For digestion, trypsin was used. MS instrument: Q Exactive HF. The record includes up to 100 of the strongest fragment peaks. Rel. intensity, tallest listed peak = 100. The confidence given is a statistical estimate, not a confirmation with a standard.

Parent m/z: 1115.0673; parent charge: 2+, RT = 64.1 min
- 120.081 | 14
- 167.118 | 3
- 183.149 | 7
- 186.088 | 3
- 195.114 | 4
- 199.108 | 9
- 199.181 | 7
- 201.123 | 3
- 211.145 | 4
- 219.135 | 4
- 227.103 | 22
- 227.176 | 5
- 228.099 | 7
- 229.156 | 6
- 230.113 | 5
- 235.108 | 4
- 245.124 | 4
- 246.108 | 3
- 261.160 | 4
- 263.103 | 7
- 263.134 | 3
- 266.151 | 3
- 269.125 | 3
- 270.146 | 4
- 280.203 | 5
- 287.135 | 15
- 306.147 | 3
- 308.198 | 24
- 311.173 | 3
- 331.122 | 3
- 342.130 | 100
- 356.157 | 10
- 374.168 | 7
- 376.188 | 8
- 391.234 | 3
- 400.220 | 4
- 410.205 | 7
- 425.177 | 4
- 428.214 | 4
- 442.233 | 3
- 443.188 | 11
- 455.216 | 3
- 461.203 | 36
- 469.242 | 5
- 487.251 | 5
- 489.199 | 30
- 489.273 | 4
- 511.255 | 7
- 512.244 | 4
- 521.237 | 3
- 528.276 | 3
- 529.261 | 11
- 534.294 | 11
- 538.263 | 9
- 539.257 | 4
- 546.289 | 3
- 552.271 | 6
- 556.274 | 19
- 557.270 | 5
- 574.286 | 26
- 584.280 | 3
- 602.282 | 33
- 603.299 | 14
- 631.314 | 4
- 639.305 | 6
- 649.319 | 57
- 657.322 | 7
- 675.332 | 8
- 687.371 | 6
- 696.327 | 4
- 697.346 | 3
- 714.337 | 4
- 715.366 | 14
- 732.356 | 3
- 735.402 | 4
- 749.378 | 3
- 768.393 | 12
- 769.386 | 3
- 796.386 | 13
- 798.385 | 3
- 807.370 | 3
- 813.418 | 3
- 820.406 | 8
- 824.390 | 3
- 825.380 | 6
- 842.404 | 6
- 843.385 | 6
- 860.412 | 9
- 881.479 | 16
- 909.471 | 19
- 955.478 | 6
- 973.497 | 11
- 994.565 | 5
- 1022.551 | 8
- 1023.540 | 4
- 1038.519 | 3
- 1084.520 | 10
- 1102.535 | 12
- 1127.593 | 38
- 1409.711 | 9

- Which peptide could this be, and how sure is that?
  SGTQSITGQIEPPLPEDFLIS
Match probability: 99%

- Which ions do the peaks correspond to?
  m/z 219.135: y2
m/z 820.406: y7
m/z 1127.593: y10
m/z 246.108: b3
m/z 374.168: b4
m/z 461.203: b5
m/z 574.286: b6
m/z 675.332: b7
m/z 732.356: b8
m/z 860.412: b9
m/z 973.497: b10
m/z 1102.535: b11
m/z 1409.711: b14
m/z 201.123: y2-H2O
m/z 228.099: b3-H2O
m/z 356.157: b4-H2O
m/z 443.188: b5-H2O
m/z 556.274: b6-H2O
m/z 657.322: b7-H2O
m/z 714.337: b8-H2O
m/z 842.404: b9-H2O
m/z 843.385: b9-NH3
m/z 955.478: b10-H2O
m/z 1084.520: b11-H2O
m/z 546.289: a6
m/z 269.125: int GTQ-H2O
m/z 287.135: int GTQ
m/z 308.198: int PPL
m/z 342.130: int PED
m/z 376.188: int DFL
m/z 400.220: int ITGQ
m/z 428.214: int GQIE
m/z 455.216: int LPED
m/z 489.199: int PEDF
m/z 489.273: int DFLI
m/z 534.294: int PPLPE
m/z 552.271: int PLPED
m/z 602.282: int PEDFL
m/z 649.319: int PPLPED
m/z 715.366: int PEDFLI
m/z 120.081: immonium F

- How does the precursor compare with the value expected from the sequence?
  Since the calculated m/z is 1115.0679, the error works out to -0.5 ppm.

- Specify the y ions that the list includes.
  y2, y7 and y10.

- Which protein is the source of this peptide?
  Uncharacterized protein (ALT_2292, A0AAN4T8J2, Aspergillus lentulus), residues 83 to 103.